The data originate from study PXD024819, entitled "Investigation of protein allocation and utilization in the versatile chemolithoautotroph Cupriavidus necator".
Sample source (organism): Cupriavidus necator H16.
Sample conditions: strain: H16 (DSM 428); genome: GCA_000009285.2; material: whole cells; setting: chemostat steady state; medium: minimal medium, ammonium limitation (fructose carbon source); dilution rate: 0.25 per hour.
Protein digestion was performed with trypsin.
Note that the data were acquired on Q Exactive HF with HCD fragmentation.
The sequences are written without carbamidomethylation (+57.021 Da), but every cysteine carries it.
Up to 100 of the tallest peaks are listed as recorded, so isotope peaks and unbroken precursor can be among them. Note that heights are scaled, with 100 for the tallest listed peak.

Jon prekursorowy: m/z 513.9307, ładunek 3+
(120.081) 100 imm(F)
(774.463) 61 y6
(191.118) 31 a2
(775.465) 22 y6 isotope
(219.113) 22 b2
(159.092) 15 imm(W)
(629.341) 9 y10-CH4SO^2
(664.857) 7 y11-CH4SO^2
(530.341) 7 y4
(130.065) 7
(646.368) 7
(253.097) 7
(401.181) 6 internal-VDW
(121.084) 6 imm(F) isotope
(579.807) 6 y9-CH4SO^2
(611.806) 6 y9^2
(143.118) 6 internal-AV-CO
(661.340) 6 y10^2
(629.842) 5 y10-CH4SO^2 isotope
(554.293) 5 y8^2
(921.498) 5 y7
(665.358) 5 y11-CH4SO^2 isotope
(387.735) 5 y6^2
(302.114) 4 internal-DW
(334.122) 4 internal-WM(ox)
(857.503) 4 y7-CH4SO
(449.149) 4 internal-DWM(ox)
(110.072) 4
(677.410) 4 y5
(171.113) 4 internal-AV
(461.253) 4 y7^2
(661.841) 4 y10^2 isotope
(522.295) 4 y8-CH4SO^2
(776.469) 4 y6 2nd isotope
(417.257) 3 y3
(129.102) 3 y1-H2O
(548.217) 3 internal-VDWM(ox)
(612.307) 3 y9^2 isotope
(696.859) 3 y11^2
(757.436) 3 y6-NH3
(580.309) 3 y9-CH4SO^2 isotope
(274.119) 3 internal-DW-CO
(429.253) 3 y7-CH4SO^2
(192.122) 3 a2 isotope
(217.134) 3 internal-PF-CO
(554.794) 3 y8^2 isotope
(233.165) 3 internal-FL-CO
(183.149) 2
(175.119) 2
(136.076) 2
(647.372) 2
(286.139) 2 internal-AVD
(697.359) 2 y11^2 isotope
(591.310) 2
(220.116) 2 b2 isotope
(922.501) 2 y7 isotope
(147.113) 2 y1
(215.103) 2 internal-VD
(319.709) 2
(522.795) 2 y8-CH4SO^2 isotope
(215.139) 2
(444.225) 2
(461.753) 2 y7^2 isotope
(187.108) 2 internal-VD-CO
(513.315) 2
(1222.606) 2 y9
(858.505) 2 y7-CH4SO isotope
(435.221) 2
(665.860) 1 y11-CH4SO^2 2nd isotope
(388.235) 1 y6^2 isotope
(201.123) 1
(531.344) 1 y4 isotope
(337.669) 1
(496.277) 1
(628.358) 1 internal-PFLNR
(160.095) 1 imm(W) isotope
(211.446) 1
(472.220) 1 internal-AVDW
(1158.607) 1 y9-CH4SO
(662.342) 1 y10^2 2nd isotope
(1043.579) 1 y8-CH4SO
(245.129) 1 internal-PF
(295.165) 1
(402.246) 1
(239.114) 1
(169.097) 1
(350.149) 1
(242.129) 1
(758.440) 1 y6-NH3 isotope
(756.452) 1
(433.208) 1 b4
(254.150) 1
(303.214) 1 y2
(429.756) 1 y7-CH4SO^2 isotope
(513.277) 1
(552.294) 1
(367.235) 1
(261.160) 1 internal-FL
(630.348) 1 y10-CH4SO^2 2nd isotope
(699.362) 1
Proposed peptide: FAVDWM(ox)PFLNRK (prob. 99%)
Formula: C73H106N18O17S
Calculated mass: 1538.7704 Da
Bond coverage: 11 of 11
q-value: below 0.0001
Source protein: 2-oxoglutarate dehydrogenase E1 component (odhA, Q59106)